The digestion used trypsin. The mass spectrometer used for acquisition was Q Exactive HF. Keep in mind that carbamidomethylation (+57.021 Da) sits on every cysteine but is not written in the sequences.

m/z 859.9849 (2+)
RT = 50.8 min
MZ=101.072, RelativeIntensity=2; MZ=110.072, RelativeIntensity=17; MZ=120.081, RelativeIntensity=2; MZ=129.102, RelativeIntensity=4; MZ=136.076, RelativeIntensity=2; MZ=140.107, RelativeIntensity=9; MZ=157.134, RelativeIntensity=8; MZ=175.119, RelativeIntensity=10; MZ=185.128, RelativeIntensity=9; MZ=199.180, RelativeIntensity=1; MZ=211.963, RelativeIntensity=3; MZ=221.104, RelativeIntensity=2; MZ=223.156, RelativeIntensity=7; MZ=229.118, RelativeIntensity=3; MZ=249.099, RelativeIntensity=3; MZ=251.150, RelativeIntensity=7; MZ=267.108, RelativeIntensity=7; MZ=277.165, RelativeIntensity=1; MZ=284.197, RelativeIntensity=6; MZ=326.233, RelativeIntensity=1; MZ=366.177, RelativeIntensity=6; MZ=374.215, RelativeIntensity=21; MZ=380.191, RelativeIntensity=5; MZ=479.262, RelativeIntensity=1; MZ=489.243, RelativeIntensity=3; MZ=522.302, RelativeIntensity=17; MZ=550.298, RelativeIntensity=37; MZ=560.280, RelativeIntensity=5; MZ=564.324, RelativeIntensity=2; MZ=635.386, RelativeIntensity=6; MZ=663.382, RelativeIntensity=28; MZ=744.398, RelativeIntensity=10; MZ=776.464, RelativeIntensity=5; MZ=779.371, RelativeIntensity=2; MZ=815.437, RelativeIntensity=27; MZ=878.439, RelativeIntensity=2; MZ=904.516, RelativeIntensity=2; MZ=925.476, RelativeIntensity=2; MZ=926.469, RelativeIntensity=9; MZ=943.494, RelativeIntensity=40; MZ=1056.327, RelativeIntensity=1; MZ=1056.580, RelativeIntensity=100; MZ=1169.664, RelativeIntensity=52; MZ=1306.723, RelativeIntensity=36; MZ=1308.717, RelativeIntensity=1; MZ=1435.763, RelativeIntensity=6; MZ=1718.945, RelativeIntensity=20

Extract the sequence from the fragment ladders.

The precursor appears at m/z 859.9849 with charge 2+; its neutral mass is 1717.955 Da.

Reading from the C-terminal end, the y series starts at water plus a proton (19.018):
y1 175.119: +156.101 = R
y3 374.215: +199.096 = a gap, perhaps A + Q
y4 489.243: +115.028 = D
y5 560.280: +71.037 = A
y? 744.398: +184.118 = a gap, perhaps A + L/I
y? 815.437: +71.039 = A
y? 943.494: +128.057 = Q
y? 1056.580: +113.086 = L/I
y? 1169.664: +113.084 = L/I
y? 1306.723: +137.059 = H
y? 1435.763: +129.040 = E
Last y -> MH+ (whole peptide): 283.20 = residues left unassigned

b-ion ladder, read starting at the N-terminus, from a single proton (1.007):
b2 185.128: +184.121 = a gap, perhaps A + L/I
b3 284.197: +99.069 = V
b5 550.298: +266.101 = a gap, perhaps E + H
b6 663.382: +113.084 = L/I
b7 776.464: +113.082 = L/I

Combined: [gap 184.121]VEHLLQA[gap 184.118]AD[gap 199.096]R. These steps give only the mass of each gap. L is written for L/I.

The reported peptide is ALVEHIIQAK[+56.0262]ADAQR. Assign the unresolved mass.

184.121 Da is AL, whose residues add up to 184.121.
184.118 Da is K[+56.0262], whose residues add up to 184.121.
199.096 Da is AQ, whose residues add up to 199.096.
Calculated mass 1717.948 Da; observed 1717.955 Da.

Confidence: fairly confident
Peak identities: [(101.072, "imm(Q)"), (110.072, "imm(H)"), (157.134, "a_2"), (175.119, "y_1"), (185.128, "b_2"), (223.156, "internal HI-CO"), (229.118, "internal VE"), (249.099, "internal EH-H2O"), (251.150, "internal HI"), (267.108, "internal EH"), (284.197, "b_3"), (366.177, "internal VEH"), (374.215, "y_3"), (380.191, "internal EHI"), (479.262, "internal LVEH"), (489.243, "y_4"), (522.302, "a_5"), (550.298, "b_5"), (560.280, "y_5"), (635.386, "a_6"), (663.382, "b_6"), (744.398, "y_6"), (776.464, "b_7"), (815.437, "y_7"), (925.476, "y_8-H2O"), (926.469, "y_8-NH3"), (943.494, "y_8"), (1056.580, "y_9"), (1169.664, "y_10"), (1306.723, "y_11"), (1435.763, "y_12"), (1718.945, "precursor")]